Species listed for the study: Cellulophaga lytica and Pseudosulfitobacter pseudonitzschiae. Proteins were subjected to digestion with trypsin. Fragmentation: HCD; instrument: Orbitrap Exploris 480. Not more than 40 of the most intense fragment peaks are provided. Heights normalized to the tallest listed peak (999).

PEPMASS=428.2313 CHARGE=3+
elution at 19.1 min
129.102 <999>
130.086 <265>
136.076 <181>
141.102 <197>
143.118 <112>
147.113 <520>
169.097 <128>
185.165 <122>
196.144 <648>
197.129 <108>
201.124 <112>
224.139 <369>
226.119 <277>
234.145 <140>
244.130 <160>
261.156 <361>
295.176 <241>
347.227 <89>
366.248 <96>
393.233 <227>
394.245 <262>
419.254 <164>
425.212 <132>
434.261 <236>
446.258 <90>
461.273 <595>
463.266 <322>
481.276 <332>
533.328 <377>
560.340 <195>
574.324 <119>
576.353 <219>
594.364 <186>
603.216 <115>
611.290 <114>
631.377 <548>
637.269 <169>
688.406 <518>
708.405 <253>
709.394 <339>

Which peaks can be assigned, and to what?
[(129.102, "y(1)-H2O"), (130.086, "y(1)-NH3"), (147.113, "y(1)"), (234.145, "y(2)"), (347.227, "y(3)"), (425.212, "b(8)^2"), (434.261, "y(4)"), (533.328, "y(5)"), (637.269, "b(6)")]

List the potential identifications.
NGDHNVIVSLSK [0.99]

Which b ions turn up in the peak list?
b6 and b8.